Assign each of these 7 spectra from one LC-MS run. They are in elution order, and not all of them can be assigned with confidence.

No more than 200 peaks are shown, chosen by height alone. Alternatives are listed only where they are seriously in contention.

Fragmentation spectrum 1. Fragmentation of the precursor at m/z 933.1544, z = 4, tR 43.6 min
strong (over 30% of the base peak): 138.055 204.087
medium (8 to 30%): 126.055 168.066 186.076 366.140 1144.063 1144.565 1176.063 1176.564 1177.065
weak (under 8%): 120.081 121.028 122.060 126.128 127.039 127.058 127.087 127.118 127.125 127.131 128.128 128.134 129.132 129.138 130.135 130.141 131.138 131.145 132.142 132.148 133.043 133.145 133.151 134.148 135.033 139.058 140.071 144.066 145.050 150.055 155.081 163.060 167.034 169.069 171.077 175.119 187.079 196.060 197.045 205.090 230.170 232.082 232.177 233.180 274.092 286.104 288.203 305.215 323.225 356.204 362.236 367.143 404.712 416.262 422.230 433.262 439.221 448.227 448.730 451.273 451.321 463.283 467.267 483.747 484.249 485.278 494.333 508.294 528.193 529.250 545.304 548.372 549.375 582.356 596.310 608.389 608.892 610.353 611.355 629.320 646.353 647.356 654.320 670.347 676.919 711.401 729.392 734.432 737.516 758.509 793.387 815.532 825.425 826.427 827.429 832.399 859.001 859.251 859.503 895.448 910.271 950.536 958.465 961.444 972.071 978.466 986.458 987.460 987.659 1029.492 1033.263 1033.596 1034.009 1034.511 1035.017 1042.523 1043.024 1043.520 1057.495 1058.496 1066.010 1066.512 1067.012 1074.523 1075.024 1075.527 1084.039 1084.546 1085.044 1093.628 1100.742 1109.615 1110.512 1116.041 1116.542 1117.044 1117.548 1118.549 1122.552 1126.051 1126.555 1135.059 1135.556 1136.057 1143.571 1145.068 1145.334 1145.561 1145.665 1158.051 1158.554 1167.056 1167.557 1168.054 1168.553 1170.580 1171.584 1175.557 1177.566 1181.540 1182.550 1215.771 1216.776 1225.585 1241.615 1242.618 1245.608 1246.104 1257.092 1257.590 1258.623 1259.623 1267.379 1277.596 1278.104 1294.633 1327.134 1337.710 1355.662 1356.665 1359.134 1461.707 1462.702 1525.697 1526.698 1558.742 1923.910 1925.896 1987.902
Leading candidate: not identified

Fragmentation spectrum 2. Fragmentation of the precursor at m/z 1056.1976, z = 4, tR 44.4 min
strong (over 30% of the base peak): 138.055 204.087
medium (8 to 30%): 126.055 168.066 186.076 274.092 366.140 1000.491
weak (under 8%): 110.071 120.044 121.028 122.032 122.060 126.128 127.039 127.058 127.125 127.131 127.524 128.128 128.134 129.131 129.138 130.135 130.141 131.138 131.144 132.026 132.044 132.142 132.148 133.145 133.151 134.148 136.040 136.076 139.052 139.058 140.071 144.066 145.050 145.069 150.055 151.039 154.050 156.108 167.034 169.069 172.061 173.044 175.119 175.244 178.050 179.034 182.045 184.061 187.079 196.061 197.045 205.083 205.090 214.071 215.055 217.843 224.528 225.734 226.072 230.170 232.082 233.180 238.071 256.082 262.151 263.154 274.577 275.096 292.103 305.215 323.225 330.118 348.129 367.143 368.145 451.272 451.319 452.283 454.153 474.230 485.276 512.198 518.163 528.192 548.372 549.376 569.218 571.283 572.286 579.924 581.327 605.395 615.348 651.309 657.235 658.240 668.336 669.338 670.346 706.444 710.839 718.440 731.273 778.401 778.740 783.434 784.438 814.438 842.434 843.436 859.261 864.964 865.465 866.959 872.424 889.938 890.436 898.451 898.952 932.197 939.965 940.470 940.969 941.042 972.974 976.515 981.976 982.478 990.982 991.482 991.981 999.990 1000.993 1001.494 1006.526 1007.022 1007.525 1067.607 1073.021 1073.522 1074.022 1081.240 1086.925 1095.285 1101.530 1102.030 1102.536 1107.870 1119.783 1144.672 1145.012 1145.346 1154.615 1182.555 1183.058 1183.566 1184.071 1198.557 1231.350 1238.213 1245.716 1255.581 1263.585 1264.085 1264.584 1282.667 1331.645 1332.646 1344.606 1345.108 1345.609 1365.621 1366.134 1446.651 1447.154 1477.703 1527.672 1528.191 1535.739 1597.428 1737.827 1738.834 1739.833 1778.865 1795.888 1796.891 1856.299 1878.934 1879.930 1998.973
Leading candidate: [TMTpro]-FENQTGFPPPDSR with an N-glycan of about 2426 Da, composition not settled, probable
Peaks accounted for:
126.128,reporter
127.125,reporter
127.131,reporter
128.128,reporter
128.134,reporter
129.131,reporter
129.138,reporter
130.135,reporter
130.141,reporter
131.138,reporter
131.144,reporter
132.142,reporter
132.148,reporter
133.145,reporter
133.151,reporter
134.148,reporter
138.055,HexNAc fragment oxonium
139.058,HexNAc fragment oxonium isotope
144.066,HexNAc fragment oxonium
145.069,HexNAc fragment oxonium isotope
168.066,HexNAc-2H2O oxonium
169.069,HexNAc-2H2O oxonium isotope
186.076,HexNAc-H2O oxonium
187.079,HexNAc-H2O oxonium isotope
204.087,HexNAc oxonium
205.090,HexNAc oxonium isotope
262.151,y2
263.154,y2 isotope
305.215,cleaved tag
366.140,HexHexNAc oxonium
367.143,HexHexNAc oxonium isotope
368.145,HexHexNAc oxonium 2nd isotope
528.192,Hex2HexNAc oxonium
668.336,y6
669.338,y6 isotope
670.346,y6 2nd isotope
999.990,Y1++
1000.491,Y1++ isotope
1000.993,Y1++ 2nd isotope
1001.494,Y1++ 3rd isotope
1101.530,y10
1102.536,y10 isotope
1182.555,Y3++
1183.058,Y3++ isotope
1183.566,Y3++ 2nd isotope
1184.071,Y3++ 3rd isotope
1263.585,Y4++
1264.085,Y4++ isotope
1264.584,Y4++ 2nd isotope
1998.973,Y1

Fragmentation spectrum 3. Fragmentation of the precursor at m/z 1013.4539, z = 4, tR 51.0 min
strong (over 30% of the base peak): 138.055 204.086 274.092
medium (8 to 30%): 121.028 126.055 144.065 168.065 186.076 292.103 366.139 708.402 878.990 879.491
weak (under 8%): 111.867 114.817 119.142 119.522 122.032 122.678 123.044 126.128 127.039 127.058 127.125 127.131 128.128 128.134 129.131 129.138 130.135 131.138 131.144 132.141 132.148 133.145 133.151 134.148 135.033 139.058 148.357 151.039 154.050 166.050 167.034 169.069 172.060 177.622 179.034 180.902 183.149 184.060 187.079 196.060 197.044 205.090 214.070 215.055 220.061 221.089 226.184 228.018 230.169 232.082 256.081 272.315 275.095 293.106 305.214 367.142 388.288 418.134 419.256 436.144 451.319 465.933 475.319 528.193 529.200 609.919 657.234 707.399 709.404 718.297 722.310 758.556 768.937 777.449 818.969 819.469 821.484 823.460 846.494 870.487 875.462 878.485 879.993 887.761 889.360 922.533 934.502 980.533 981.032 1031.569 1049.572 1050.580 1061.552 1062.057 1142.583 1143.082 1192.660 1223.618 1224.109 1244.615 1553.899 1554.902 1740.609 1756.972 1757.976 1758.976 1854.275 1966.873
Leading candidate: [TMTpro]-GGN[Glycan:HexNAc4Hex5NeuAc3]VTLPC[Carbamidomethyl]K[TMTpro] selected as M+1, probable
Intensity explained: 79% | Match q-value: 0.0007
Peaks accounted for:
126.128,reporter
127.125,reporter
127.131,reporter
128.128,reporter
128.134,reporter
129.131,reporter
129.138,reporter
130.135,reporter
131.138,reporter
131.144,reporter
132.141,reporter
132.148,reporter
133.145,reporter
133.151,reporter
134.148,reporter
138.055,HexNAc fragment oxonium
139.058,HexNAc fragment oxonium isotope
144.065,HexNAc fragment oxonium
168.065,HexNAc-2H2O oxonium
169.069,HexNAc-2H2O oxonium isotope
186.076,HexNAc-H2O oxonium
187.079,HexNAc-H2O oxonium isotope
204.086,HexNAc oxonium
205.090,HexNAc oxonium isotope
274.092,NeuAc-H2O oxonium
275.095,NeuAc-H2O oxonium isotope
292.103,NeuAc oxonium
293.106,NeuAc oxonium isotope
305.214,cleaved tag
366.139,HexHexNAc oxonium
367.142,HexHexNAc oxonium isotope
419.256,b2
451.319,y1
528.193,Hex2HexNAc oxonium
529.200,Hex2HexNAc oxonium isotope
657.234,HexHexNAcNeuAc oxonium
708.402,y3
709.404,y3 isotope
777.449,Y0++
821.484,y4
878.990,Y1++
879.491,Y1++ isotope
879.993,Y1++ 2nd isotope
922.533,y5
980.533,Y2++
981.032,Y2++ isotope
1061.552,Y3++
1062.057,Y3++ isotope
1142.583,Y4++
1143.082,Y4++ isotope
1192.660,y8
1553.899,Y0
1554.902,Y0 isotope
1756.972,Y1
1757.976,Y1 isotope
1758.976,Y1 2nd isotope

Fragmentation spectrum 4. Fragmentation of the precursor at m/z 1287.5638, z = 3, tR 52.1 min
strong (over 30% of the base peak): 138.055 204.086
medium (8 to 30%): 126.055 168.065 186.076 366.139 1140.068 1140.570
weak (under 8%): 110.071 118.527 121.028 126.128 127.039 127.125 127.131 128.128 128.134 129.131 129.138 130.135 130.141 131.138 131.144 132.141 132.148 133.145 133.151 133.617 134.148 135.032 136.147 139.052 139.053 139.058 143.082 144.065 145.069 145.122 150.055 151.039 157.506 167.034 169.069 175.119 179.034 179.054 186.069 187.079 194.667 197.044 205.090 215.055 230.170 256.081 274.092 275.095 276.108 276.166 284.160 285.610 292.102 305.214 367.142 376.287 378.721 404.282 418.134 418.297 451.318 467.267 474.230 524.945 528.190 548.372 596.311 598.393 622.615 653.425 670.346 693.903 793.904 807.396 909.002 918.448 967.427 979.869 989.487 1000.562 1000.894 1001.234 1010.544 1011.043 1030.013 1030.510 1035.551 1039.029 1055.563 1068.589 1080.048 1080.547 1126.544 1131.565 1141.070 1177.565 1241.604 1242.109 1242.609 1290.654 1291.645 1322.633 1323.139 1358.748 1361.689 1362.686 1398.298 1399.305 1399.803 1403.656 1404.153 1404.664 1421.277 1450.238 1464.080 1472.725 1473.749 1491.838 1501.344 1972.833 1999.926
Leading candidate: [TMTpro]-VC[Carbamidomethyl]QDC[Carbamidomethyl]PLLAPLNDTR, glycosylated (about 1785 Da of glycan, composition uncertain), probable
Peaks accounted for:
126.128,reporter
127.125,reporter
127.131,reporter
128.128,reporter
128.134,reporter
129.131,reporter
129.138,reporter
130.135,reporter
130.141,reporter
131.138,reporter
131.144,reporter
132.141,reporter
132.148,reporter
133.145,reporter
133.151,reporter
134.148,reporter
138.055,HexNAc fragment oxonium
139.058,HexNAc fragment oxonium isotope
144.065,HexNAc fragment oxonium
145.069,HexNAc fragment oxonium isotope
168.065,HexNAc-2H2O oxonium
169.069,HexNAc-2H2O oxonium isotope
186.076,HexNAc-H2O oxonium
187.079,HexNAc-H2O oxonium isotope
204.086,HexNAc oxonium
205.090,HexNAc oxonium isotope
276.166,y2
305.214,cleaved tag
366.139,HexHexNAc oxonium
367.142,HexHexNAc oxonium isotope
376.287,a1
404.282,b1
528.190,Hex2HexNAc oxonium
807.396,b4
1140.068,Y1++
1140.570,Y1++ isotope
1141.070,Y1++ 2nd isotope
1241.604,Y2++
1242.109,Y2++ isotope
1242.609,Y2++ 2nd isotope
1290.654,b8
1322.633,Y3++
1323.139,Y3++ isotope
1361.689,b9
1362.686,b9 isotope
1403.656,Y4++
1404.153,Y4++ isotope
1404.664,Y4++ 2nd isotope

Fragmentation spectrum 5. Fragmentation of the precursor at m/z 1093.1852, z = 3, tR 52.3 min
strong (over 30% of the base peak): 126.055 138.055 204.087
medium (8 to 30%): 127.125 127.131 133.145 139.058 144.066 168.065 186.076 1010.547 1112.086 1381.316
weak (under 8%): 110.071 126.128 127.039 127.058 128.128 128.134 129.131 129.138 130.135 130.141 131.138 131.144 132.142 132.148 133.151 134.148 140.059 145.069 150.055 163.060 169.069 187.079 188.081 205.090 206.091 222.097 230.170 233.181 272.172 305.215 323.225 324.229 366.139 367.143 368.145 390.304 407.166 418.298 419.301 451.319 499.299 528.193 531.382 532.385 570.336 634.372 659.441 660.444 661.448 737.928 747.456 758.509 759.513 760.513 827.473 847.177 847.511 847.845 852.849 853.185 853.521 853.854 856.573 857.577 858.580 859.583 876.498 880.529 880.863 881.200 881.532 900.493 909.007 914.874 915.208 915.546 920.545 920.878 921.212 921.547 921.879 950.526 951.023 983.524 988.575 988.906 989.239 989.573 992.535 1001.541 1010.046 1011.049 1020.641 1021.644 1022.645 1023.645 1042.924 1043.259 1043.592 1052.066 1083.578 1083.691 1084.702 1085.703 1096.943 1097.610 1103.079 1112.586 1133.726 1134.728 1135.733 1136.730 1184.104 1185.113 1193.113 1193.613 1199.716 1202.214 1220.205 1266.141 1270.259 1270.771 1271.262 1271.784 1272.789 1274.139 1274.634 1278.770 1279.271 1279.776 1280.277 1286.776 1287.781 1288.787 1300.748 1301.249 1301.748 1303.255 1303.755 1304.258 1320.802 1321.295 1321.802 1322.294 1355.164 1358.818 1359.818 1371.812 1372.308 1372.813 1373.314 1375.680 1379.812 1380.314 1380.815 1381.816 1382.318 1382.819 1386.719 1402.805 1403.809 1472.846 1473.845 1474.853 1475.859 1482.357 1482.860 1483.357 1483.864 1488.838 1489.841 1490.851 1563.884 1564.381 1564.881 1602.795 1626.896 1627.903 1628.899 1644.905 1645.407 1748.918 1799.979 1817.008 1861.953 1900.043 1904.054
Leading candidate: [TMTpro]-ITDIENGSLANIPR, glycosylated (about 1461 Da of glycan, composition uncertain), probable
Peaks accounted for:
126.128,reporter
127.125,reporter
127.131,reporter
128.128,reporter
128.134,reporter
129.131,reporter
129.138,reporter
130.135,reporter
130.141,reporter
131.138,reporter
131.144,reporter
132.142,reporter
132.148,reporter
133.145,reporter
133.151,reporter
134.148,reporter
138.055,HexNAc fragment oxonium
139.058,HexNAc fragment oxonium isotope
144.066,HexNAc fragment oxonium
145.069,HexNAc fragment oxonium isotope
168.065,HexNAc-2H2O oxonium
169.069,HexNAc-2H2O oxonium isotope
186.076,HexNAc-H2O oxonium
187.079,HexNAc-H2O oxonium isotope
188.081,HexNAc-H2O oxonium 2nd isotope
204.087,HexNAc oxonium
205.090,HexNAc oxonium isotope
206.091,HexNAc oxonium 2nd isotope
272.172,y2
305.215,cleaved tag
366.139,HexHexNAc oxonium
367.143,HexHexNAc oxonium isotope
368.145,HexHexNAc oxonium 2nd isotope
390.304,a1
418.298,b1
419.301,b1 isotope
528.193,Hex2HexNAc oxonium
634.372,b3
909.007,Y0++
1010.547,Y1++
1011.049,Y1++ isotope
1112.086,Y2++
1112.586,Y2++ isotope
1193.113,Y3++
1193.613,Y3++ isotope
1274.139,Y4++
1274.634,Y4++ isotope
1355.164,Y5++
1817.008,Y0

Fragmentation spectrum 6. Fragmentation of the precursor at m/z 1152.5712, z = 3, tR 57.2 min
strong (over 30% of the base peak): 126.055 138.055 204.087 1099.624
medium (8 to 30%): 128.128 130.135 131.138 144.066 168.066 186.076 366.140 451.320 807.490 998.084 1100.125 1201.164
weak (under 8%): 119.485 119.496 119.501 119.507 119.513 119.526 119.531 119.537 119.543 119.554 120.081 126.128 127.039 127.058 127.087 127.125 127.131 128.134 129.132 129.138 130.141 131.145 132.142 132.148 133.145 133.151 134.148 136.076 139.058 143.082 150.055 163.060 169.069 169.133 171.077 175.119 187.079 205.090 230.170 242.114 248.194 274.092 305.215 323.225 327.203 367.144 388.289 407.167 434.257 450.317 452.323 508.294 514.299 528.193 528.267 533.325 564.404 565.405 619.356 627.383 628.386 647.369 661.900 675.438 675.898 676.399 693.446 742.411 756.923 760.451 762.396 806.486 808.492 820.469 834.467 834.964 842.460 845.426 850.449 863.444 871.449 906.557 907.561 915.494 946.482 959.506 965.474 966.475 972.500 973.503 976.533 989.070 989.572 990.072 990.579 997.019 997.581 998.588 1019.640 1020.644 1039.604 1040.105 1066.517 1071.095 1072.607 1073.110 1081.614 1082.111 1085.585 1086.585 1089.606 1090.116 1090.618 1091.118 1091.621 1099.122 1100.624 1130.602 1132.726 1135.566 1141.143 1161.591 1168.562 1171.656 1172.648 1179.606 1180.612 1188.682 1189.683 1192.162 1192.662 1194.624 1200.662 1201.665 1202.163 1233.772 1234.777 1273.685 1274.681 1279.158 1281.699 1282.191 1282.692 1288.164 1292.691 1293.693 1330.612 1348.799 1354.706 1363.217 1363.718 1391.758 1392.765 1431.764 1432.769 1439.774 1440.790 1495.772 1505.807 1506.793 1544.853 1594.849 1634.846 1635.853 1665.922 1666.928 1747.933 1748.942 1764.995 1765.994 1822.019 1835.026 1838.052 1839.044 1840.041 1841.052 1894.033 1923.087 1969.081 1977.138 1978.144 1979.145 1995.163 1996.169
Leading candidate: [TMTpro]-EVNDTLLVNELK[TMTpro] plus an N-glycan near 1461 Da; its composition is open, probable
Peaks accounted for:
126.128,reporter
127.125,reporter
127.131,reporter
128.128,reporter
128.134,reporter
129.132,reporter
129.138,reporter
130.135,reporter
130.141,reporter
131.138,reporter
131.145,reporter
132.142,reporter
132.148,reporter
133.145,reporter
133.151,reporter
134.148,reporter
138.055,HexNAc fragment oxonium
139.058,HexNAc fragment oxonium isotope
144.066,HexNAc fragment oxonium
168.066,HexNAc-2H2O oxonium
169.069,HexNAc-2H2O oxonium isotope
186.076,HexNAc-H2O oxonium
187.079,HexNAc-H2O oxonium isotope
204.087,HexNAc oxonium
205.090,HexNAc oxonium isotope
305.215,cleaved tag
327.203,int(LVN)
366.140,HexHexNAc oxonium
367.144,HexHexNAc oxonium isotope
434.257,b1
451.320,y1
452.323,y1 isotope
528.193,Hex2HexNAc oxonium
533.325,b2
564.404,y2
565.405,y2 isotope
675.438,y3-H2O
693.446,y3
807.490,y4
808.492,y4 isotope
906.557,y5
907.561,y5 isotope
976.533,b6
998.084,Y0++
998.588,Y0++ isotope
1019.640,y6
1020.644,y6 isotope
1089.606,b7
1099.624,Y1++
1100.125,Y1++ isotope
1100.624,Y1++ 2nd isotope
1132.726,y7
1188.682,b8
1189.683,b8 isotope
1201.164,Y2++
1201.665,Y2++ isotope
1202.163,Y2++ 2nd isotope
1233.772,y8
1234.777,y8 isotope
1282.191,Y3++
1282.692,Y3++ isotope
1348.799,y9
1363.217,Y4++
1363.718,Y4++ isotope
1995.163,Y0
1996.169,Y0 isotope

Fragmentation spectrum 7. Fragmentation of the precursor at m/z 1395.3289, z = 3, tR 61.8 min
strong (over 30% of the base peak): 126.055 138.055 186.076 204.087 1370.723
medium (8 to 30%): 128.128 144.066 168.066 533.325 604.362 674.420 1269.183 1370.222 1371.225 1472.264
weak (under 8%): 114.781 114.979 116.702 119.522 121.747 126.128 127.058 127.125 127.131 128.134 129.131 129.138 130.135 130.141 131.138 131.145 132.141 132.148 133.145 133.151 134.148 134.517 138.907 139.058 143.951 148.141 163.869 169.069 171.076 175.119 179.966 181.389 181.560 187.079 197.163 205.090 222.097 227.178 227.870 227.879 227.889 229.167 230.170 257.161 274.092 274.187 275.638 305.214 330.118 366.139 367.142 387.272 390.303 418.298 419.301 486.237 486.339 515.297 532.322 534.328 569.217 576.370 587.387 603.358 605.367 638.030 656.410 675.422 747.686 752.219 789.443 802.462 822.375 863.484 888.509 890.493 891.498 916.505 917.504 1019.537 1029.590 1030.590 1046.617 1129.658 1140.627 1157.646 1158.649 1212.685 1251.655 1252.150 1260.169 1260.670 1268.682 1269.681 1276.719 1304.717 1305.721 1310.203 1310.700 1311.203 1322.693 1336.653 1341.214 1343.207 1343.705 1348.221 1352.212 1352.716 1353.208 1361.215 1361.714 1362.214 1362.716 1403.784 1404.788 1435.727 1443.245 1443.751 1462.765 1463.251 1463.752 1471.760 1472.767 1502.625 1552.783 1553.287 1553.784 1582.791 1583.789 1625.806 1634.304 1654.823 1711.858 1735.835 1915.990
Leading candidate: [TMTpro]-LDAPTNLQFVN[Glycan:HexNAc5Hex3Fuc1]ETDSTVLVR, probable
Intensity explained: 80% | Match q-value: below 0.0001
Peaks accounted for:
126.128,reporter
127.125,reporter
127.131,reporter
128.128,reporter
128.134,reporter
129.131,reporter
129.138,reporter
130.135,reporter
130.141,reporter
131.138,reporter
131.145,reporter
132.141,reporter
132.148,reporter
133.145,reporter
133.151,reporter
134.148,reporter
138.055,HexNAc fragment oxonium
139.058,HexNAc fragment oxonium isotope
144.066,HexNAc fragment oxonium
168.066,HexNAc-2H2O oxonium
169.069,HexNAc-2H2O oxonium isotope
175.119,y1
186.076,HexNAc-H2O oxonium
187.079,HexNAc-H2O oxonium isotope
204.087,HexNAc oxonium
205.090,HexNAc oxonium isotope
274.187,y2
305.214,cleaved tag
366.139,HexHexNAc oxonium
367.142,HexHexNAc oxonium isotope
387.272,y3
390.303,a1
418.298,b1
419.301,b1 isotope
486.339,y4
533.325,b2
534.328,b2 isotope
587.387,y5
604.362,b3
605.367,b3 isotope
674.420,y6
675.422,y6 isotope
802.462,b5
888.509,a6
890.493,y8
891.498,y8 isotope
916.505,b6
917.504,b6 isotope
1019.537,y9
1029.590,b7
1030.590,b7 isotope
1129.658,a8
1157.646,b8
1158.649,b8 isotope
1268.682,Y0++
1269.183,Y0++ isotope
1269.681,Y0++ 2nd isotope
1276.719,a9
1304.717,b9
1305.721,b9 isotope
1361.714,y12-H2O
1362.716,y12-H2O isotope
1370.222,Y1++
1370.723,Y1++ isotope
1371.225,Y1++ 2nd isotope
1403.784,b10
1404.788,b10 isotope
1443.245,Y1+Fuc++
1443.751,Y1+Fuc++ isotope
1471.760,Y2++
1472.264,Y2++ isotope
1472.767,Y2++ 2nd isotope

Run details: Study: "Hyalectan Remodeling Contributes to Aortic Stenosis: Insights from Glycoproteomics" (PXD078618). Source species: Homo sapiens. Recorded for this sample: material: aortic valve leaflet; extract: guanidine HCl extract, glycopeptide enriched (HILIC-Z); multiplexed groups: control valve, noncalcified and calcified regions of diseased valve, pooled reference. The peptides come from proteins digested with trypsin. These are HCD spectra acquired on Orbitrap Ascend.